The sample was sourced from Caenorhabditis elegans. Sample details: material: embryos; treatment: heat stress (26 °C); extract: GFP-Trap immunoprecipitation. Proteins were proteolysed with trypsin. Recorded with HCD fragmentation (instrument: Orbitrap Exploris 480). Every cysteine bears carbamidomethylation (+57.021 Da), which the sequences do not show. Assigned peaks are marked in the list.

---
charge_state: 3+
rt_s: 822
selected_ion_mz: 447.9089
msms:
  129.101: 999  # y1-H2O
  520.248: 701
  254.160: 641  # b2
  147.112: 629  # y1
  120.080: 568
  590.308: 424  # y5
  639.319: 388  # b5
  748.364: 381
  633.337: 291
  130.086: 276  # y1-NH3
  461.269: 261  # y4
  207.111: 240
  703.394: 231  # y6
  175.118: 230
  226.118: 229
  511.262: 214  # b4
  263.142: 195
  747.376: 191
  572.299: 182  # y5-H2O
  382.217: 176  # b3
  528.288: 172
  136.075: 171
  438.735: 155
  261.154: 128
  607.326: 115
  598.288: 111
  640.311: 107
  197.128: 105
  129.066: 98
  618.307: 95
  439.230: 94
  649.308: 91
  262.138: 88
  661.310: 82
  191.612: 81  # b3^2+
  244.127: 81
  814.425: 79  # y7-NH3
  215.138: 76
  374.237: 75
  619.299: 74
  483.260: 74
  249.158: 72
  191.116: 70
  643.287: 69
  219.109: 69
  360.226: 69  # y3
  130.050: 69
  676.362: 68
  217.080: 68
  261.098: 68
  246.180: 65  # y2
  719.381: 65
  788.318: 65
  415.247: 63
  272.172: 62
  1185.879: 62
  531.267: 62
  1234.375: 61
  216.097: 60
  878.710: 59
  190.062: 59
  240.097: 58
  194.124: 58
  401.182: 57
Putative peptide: RPQEQLETNVK, 99%
Modifications: none; Elemental formula: C56H96N18O20; Intensity explained: 43%; Cleavages seen: 9 of 10; Source protein: AAA domain-containing protein (CELE_F16B12.6, Q93520); Position in protein: 210-220; Organism: Caenorhabditis elegans; Precursor neutral mass: 1340.705 Da